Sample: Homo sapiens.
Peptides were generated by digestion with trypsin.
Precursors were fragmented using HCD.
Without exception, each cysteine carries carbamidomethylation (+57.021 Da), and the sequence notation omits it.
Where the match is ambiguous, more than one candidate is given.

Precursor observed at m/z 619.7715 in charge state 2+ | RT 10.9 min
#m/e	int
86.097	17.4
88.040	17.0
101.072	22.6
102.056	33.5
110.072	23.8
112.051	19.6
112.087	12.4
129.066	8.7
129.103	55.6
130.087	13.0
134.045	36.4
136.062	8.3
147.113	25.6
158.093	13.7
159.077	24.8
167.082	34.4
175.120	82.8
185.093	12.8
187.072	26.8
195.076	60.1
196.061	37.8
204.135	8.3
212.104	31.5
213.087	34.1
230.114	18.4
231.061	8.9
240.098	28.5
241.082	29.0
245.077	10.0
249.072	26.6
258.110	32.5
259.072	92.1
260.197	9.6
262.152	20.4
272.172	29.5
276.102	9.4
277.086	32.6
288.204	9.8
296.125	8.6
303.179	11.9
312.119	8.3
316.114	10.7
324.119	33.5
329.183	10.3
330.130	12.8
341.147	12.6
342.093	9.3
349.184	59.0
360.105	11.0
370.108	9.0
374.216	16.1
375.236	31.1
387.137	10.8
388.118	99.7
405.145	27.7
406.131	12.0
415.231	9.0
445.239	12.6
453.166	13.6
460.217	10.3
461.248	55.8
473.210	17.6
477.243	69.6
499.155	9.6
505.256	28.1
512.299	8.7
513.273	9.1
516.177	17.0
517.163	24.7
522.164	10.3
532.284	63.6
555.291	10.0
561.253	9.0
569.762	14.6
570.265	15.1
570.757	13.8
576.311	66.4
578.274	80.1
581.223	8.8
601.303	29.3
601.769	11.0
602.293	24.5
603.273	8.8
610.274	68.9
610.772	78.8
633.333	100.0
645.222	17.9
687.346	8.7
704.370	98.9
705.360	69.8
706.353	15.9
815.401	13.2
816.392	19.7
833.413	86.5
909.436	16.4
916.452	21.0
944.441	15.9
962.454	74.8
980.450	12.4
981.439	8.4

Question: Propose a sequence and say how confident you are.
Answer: {"EM(+15.99)EEATASAQR": "very strong"}

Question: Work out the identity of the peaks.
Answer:
175.120  y1
303.179  y2
374.216  y3
461.248  y4
532.284  y5
633.333  y6
704.370  y7
833.413  y8
962.454  y9
277.086  b2
406.131  b3
158.093  y1-NH3
687.346  y7-NH3
815.401  y8-H2O
816.392  y8-NH3
944.441  y9-H2O
213.087  b2-CH4SO
259.072  b2-H2O
388.118  b3-H2O
517.163  b4-H2O
102.056  a1
610.772  prec-H2O++
212.104  int ASA-H2O
230.114  int ASA
312.119  int EEA-H2O
330.130  int EEA
101.072  imm(Q)
112.087  imm(R-NH3)

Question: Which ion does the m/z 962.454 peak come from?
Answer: m/z 962.454: y9, the last 9 residues (EEATASAQR), charge 1+.